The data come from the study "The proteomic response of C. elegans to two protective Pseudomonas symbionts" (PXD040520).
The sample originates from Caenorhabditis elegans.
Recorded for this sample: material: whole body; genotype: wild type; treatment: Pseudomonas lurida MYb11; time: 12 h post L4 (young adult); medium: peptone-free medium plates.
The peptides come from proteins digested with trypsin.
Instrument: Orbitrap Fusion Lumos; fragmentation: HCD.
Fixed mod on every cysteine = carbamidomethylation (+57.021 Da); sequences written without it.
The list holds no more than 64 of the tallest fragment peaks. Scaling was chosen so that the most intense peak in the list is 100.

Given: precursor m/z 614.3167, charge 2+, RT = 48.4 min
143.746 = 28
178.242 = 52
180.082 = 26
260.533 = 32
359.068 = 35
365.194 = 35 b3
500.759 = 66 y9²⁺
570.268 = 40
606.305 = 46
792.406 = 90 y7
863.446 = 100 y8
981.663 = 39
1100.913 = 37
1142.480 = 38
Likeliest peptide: LNHASLVTGCR, probability 0.90
Monoisotopic mass: 1226.6190 Da
Precursor error: -0.1 ppm
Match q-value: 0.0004
Organism: Caenorhabditis elegans
Neutral mass: 1226.619 Da
Order not shown by the fragments: L1-N2, S5-R11